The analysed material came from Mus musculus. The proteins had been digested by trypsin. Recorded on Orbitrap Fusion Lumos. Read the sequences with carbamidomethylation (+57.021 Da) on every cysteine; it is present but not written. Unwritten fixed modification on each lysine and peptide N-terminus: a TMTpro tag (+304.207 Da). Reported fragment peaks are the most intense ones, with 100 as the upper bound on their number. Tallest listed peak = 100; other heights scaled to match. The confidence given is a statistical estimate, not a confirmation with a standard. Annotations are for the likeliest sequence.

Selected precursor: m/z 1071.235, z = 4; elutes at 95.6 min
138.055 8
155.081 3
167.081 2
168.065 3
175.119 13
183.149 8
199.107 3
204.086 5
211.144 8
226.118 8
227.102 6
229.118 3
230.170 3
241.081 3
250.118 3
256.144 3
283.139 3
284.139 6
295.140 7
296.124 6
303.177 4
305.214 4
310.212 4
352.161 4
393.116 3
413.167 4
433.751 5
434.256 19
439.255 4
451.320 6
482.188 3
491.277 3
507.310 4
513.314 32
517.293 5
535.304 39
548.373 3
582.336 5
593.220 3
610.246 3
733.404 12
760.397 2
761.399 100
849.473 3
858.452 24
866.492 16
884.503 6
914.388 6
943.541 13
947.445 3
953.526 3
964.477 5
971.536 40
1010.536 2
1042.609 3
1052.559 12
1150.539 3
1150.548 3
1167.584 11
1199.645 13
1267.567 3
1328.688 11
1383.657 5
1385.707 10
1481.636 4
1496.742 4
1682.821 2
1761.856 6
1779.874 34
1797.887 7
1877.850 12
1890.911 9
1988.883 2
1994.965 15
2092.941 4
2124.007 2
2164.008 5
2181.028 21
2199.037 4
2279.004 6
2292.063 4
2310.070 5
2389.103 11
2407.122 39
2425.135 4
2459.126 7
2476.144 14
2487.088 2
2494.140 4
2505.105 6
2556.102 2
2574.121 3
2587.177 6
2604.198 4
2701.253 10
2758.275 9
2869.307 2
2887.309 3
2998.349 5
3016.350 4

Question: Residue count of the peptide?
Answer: Its length is 34 residues.

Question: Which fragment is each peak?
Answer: 175.12 = y1 +R, 303.18 = y2 +Q, 513.31 = y4 +PL, 964.48 = y7 +QRS[+79.9663], 1150.54 = y9 +AD, 1481.64 = y12 +TDD, 1877.85 = y15 +PWL, 2092.94 = y17 +SQ, 2279.00 = y19 +GE, 2505.11 = y21 +PE, 434.26 = b1 +E, 535.30 = b2 +T, 761.40 = b4 +PE, 858.45 = b5 +P, 971.54 = b6 +L, 1199.65 = b8 +VE, 1328.69 = b9 +E, 1385.71 = b10 +G, 582.34 = y5-98, 866.49 = y7-98, 947.45 = y7-17, 433.75 = y7-98^2, 1052.56 = y9-98, 1167.58 = y10-98, 1383.66 = y12-98, 1496.74 = y13-98, 1682.82 = y14-98, 1779.87 = y15-98, 1988.88 = y16-17, 1994.97 = y17-98, 2124.01 = y18-98, 2181.03 = y19-98, 2310.07 = y20-98, 2407.12 = y21-98, 2487.09 = y21-18, 2574.12 = y22-98, 517.29 = b2-18, 953.53 = b6-18, 507.31 = a2, 733.40 = a4, 943.54 = a6, 155.08 = int(GP), 183.15 = int(PL-28), 199.11 = int(TP), 211.14 = int(PL), 226.12 = int(PQ), 227.10 = int(PE), 229.12 = int(VE), 256.14 = int(PW-28), 283.14 = int(GPQ), 284.14 = int(PW), 310.21 = int(PLV), 393.12 = int(PQS[+79.9663]), 413.17 = int(EEGP), 439.26 = int(EPLV), 305.21 = whole tag

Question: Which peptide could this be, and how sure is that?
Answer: ETPEPLVEEGPQS[+79.9663]PEGESQPWLTDDADQRS[+79.9663]PLQR
Estimated probability: 0.99